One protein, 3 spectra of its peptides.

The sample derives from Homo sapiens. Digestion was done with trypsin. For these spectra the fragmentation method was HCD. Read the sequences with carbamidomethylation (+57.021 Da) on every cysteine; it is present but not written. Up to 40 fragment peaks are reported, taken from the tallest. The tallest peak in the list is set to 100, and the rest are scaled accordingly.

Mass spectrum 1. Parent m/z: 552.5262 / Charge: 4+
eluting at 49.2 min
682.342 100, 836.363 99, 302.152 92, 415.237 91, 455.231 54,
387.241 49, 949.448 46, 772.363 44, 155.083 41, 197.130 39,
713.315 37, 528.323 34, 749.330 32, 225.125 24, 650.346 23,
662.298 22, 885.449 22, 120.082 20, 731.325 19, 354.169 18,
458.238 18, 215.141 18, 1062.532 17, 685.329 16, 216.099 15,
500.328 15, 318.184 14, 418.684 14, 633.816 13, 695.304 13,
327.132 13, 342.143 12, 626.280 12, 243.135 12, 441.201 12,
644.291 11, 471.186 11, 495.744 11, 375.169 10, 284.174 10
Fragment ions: 284.174: y2 +HK, 458.238: y4 +SS, 662.298: y6 +GM[Oxidation], 749.330: y7 +S, 375.169: y7++, 836.363: y8 +S, 418.684: y8++, 949.448: y9 +I, 1062.532: y10 +L, 633.816: y12++ +GF, 682.342: y13++ +P, 455.231: y13+++, 243.135: b2 +EI, 644.291: b6, 731.325: b7 +S, 685.329: y7-CH4SO, 772.363: y8-CH4SO, 885.449: y9-CH4SO, 650.346: y13-CH4SO++, 225.125: b2-H2O, 354.169: b3-H2O, 441.201: b4-H2O, 626.280: b6-H2O, 713.315: b7-H2O, 215.141: a2, 155.083: internal-PG, 216.099: internal-SQ, 302.152: internal-PGF, 318.184: internal-GFL, 415.237: internal-IPGF, 528.323: internal-PGFLI, 120.082: immonium F
Candidate peptides:
1. EIESQGSIPGFLISSGM[Oxidation]SSHK (99%)

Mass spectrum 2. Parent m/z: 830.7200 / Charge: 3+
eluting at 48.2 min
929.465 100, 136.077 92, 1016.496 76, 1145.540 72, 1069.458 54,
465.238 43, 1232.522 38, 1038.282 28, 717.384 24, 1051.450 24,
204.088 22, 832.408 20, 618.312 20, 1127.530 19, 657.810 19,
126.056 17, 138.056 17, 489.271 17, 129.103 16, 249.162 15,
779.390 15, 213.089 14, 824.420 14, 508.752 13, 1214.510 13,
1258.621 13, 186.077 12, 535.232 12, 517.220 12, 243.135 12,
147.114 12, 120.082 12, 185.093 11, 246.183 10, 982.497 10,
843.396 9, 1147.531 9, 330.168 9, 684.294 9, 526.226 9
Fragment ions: 147.114: y1 +K, 246.183: y2 +V, 489.271: y4 +NE, 618.312: y5 +E, 717.384: y6 +V, 832.408: y7 +D, 929.465: y8 +P, 465.238: y8++, 1016.496: y9 +S, 508.752: y9++, 1145.540: y10 +E, 1258.621: y11 +I, 1069.458: b9, 535.232: b9++, 1232.522: b10 +Y, 129.103: y1-H2O, 1127.530: y10-H2O, 1051.450: b9-H2O, 526.226: b9-H2O++, 1214.510: b10-H2O, 185.093: internal-SP, 213.089: internal-PD, 243.135: internal-IE, 330.168: internal-IES, 120.082: immonium F, 136.077: immonium Y
Candidate peptides:
1. EMEKSSFTEYIESPDVENEVK (99%)

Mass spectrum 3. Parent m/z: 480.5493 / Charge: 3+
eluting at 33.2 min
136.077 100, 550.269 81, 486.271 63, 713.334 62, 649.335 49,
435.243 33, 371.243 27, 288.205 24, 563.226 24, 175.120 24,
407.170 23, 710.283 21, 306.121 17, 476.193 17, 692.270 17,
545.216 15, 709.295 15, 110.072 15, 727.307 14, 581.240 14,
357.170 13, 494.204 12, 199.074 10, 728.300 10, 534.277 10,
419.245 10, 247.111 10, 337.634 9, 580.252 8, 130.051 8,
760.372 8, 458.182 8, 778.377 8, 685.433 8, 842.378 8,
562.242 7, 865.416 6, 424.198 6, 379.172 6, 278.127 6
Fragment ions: 175.120: y1 +R, 288.205: y2 +L, 435.243: y3 +M[Oxidation], 550.269: y4 +D, 713.334: y5 +Y, 357.170: y5++, 842.378: y6 +E, 424.198: b4, 727.307: b7 +SSE, 371.243: y3-CH4SO, 486.271: y4-CH4SO, 649.335: y5-CH4SO, 778.377: y6-CH4SO, 865.416: y7-CH4SO, 306.121: b3-NH3, 407.170: b4-NH3, 494.204: b5-NH3, 247.111: b5-H2O++, 580.252: b6-H2O, 581.240: b6-NH3, 709.295: b7-H2O, 710.283: b7-NH3, 110.072: immonium H, 136.077: immonium Y
Candidate peptides:
1. QGHTSSEYDM[Oxidation]LR (99%)

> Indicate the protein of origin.
Transcription initiation factor TFIID subunit 7-like (TAF7L, Q5H9L4).

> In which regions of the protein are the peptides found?
EMEKSSFTEYIESPDVENEVK (246-266), EIESQGSIPGFLISSGMSSHK (290-310), QGHTSSEYDMLR (311-322).

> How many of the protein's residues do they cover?
Coverage: 54 of 462 residues, 12%.